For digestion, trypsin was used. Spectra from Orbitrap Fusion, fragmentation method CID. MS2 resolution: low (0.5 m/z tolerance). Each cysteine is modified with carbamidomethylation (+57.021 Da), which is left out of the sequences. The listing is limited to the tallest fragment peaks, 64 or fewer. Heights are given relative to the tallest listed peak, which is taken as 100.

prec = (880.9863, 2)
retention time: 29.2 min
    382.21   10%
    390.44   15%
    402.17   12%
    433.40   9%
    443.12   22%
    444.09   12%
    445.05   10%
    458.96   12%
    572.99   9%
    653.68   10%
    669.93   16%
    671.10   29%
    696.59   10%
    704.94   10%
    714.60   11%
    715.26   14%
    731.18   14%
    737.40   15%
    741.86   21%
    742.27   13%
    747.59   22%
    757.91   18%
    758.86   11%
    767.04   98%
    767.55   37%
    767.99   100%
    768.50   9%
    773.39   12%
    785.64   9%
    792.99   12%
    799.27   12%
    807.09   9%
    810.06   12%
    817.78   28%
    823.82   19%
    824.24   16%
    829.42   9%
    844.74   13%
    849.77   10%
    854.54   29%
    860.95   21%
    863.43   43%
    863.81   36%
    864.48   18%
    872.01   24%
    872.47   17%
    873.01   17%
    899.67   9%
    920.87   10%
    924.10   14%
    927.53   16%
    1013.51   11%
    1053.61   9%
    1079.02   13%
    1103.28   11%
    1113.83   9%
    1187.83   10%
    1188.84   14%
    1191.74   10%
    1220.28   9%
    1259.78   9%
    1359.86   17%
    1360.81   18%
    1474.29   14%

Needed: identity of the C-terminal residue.
K, that is, lysine.

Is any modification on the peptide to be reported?
Nope.

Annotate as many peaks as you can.
390.44  y4
714.60  y7 +PVK
785.64  y8 +A
1187.83  y12
1359.86  y14 +TA
402.17  b3 +CKI
863.43  b8
696.59  y7-H2O
872.01  p-H2O 2+
1360.81  y14 M+1

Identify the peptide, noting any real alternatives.
CKITASSDLAPVKGSVK
Estimated confidence: firm, 99%
Alternative assignments: nothing close

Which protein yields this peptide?
Pectinesterase/pectinesterase inhibitor 18 (PME18, Q1JPL7), residues 442 to 458; it is shared, with other genes numbering 2.

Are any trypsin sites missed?
The enzyme failed to cut after K2 and K13, giving a count of 2.